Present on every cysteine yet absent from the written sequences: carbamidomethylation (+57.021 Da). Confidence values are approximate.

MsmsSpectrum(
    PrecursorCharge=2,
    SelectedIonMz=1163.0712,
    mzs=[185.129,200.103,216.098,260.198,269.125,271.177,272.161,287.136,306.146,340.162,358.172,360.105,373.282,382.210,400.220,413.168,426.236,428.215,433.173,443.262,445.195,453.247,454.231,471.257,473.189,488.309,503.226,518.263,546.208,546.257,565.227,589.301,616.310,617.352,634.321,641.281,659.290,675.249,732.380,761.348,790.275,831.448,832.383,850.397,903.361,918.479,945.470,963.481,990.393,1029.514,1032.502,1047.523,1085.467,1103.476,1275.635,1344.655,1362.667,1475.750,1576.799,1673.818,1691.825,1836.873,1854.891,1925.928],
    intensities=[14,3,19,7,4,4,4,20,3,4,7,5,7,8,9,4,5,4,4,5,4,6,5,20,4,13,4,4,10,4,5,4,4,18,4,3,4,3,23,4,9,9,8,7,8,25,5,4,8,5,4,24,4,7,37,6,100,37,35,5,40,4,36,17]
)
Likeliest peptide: ALSQAYDTLSIDESVDEDIIK
Est. probability: 99%
Could also be: none in contention
PTMs: none; Formula: C100H161N23O40; Theoretical neutral mass: 2324.1271 Da; Intensity explained: 84%; Bond coverage: 17 of 20; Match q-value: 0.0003; Neutral mass: 2324.128 Da; Residues whose order the peaks leave open: A1-L2, I11-D12, I20-K21
Marked peaks: 185.129 [b2], 200.103 [QA internal], 216.098 [SQ internal], 260.198 [y2], 269.125 [SQA-H2O internal], 272.161 [b3], 287.136 [SQA internal], 360.105 [DED internal], 373.282 [y3], 382.210 [b4-H2O], 400.220 [b4], 443.262 [a5], 445.195 [SIDE internal], 453.247 [b5-H2O], 454.231 [b5-NH3], 471.257 [b5], 473.189 [DEDI internal], 488.309 [y4], 616.310 [b6-H2O], 617.352 [y5], 634.321 [b6], 732.380 [y6], 831.448 [y7], 832.383 [b8-H2O], 850.397 [b8], 918.479 [y8], 945.470 [b9-H2O], 963.481 [b9], 1029.514 [y9-H2O], 1032.502 [b10-H2O], 1047.523 [y9], 1275.635 [y11], 1344.655 [y12-H2O], 1362.667 [y12], 1475.750 [y13], 1576.799 [y14], 1673.818 [y15-H2O], 1691.825 [y15], 1836.873 [y16-H2O], 1854.891 [y16], 1925.928 [y17]

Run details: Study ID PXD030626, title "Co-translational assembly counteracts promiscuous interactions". The biological material was derived from Saccharomyces cerevisiae. The digest was prepared with trypsin. The mass spectrometer was Orbitrap Fusion Lumos. The software merged each recognised isotope cluster into one peak at charge 1.